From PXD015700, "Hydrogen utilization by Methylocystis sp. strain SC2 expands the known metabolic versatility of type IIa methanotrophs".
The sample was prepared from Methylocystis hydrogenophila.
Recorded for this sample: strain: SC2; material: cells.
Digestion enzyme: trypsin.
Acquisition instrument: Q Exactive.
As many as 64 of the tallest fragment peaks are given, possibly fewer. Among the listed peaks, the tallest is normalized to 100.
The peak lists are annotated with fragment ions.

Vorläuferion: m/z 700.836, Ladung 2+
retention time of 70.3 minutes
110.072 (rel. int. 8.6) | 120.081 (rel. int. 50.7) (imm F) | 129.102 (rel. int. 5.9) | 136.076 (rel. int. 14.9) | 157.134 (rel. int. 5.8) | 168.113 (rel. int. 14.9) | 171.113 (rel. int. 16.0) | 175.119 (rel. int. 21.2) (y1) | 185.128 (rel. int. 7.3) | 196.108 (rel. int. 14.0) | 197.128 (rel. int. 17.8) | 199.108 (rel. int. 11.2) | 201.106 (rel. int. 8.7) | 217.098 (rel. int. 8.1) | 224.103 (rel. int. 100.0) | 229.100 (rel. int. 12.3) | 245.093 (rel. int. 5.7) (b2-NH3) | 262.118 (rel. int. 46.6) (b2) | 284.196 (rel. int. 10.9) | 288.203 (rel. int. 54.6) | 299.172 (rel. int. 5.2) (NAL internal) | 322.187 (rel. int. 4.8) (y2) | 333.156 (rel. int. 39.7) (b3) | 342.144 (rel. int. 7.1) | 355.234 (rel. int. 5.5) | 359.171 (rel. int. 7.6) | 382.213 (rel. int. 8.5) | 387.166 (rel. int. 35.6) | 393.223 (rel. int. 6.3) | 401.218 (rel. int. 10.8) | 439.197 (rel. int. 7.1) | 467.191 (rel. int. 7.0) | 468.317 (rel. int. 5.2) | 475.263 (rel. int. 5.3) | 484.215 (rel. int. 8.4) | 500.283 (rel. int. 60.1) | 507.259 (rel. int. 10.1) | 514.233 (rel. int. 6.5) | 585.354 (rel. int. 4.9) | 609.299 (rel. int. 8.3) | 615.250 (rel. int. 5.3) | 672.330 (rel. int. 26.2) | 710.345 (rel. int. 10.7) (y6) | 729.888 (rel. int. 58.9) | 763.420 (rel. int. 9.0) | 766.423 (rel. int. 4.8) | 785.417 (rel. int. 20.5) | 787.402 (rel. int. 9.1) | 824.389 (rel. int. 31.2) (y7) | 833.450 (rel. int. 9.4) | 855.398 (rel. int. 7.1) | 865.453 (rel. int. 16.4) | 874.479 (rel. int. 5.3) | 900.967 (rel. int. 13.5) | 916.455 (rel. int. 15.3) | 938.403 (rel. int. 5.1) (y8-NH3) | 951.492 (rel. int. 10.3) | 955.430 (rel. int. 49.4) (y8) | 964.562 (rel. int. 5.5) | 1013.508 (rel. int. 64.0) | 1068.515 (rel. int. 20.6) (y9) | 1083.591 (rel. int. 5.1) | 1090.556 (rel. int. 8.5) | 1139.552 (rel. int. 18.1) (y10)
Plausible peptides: {"FNALMNASE[+14.0157]SFR": 0.85}
Theoretical neutral mass: 1399.6554 Da
Explained intensity: 28%
Bonds covered: 7 of 11
Protein: Crp/Fnr family transcriptional regulator (EHO51_14225, A0A3G8M9K5)
Residues: 119-130
Measured neutral mass: 1399.657 Da
Residues the ladder does not order: F1-N2, A7-S10